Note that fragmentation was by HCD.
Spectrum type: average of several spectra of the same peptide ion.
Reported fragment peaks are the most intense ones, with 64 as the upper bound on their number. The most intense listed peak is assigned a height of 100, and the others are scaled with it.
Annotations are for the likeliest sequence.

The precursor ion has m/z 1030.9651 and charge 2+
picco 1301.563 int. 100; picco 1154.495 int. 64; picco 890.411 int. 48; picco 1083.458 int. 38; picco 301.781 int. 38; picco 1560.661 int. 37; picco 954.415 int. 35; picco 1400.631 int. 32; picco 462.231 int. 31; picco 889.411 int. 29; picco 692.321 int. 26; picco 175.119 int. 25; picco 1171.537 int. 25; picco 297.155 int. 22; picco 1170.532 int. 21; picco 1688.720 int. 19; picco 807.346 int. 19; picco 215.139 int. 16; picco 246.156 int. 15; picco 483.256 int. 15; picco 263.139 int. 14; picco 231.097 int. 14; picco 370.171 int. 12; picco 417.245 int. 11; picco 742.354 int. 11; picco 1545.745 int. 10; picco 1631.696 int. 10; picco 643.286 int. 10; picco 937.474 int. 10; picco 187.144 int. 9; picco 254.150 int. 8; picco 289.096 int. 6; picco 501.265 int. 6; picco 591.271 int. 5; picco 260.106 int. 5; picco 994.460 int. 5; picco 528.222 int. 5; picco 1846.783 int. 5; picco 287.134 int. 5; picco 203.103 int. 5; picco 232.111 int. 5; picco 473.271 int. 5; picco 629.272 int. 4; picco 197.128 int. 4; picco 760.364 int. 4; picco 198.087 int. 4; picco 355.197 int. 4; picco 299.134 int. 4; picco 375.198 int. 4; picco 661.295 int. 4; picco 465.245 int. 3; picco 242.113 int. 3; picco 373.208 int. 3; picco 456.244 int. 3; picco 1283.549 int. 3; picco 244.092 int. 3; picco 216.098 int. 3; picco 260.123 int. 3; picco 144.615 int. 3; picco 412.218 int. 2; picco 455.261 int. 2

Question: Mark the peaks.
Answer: y1 175.119, a2 187.144, b2-H2O 197.128, internal-GTG-H2O 198.087, internal-TE-CO 203.103, b2 215.139, internal-GTG 216.098, internal-TE 231.097, internal-C[Carbamidomethyl]V-CO 232.111, internal-TGT-H2O 242.113, y2 246.156, b3-H2O 254.150, internal-C[Carbamidomethyl]V 260.106, internal-TGT 260.123, internal-GTGA 287.134, internal-GAC[Carbamidomethyl] 289.096, b4-H2O 355.197, b4 373.208, y3 375.198, b5-H2O 412.218, y4 462.231, a6 473.271, b6-H2O 483.256, b6 501.265, y5 591.271, b7-H2O 643.286, b7 661.295, y6 692.321, b8-H2O 742.354, b8 760.364, y7 807.346, y8 954.415, y9 1083.458, y10 1154.495, y11-H2O 1283.549, y11 1301.563, y12 1400.631, y13 1560.661, y14 1631.696, y15 1688.720, y17 1846.783

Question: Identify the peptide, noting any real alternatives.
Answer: LTGTGAC[Carbamidomethyl]VFAEFDTESEAR (99%)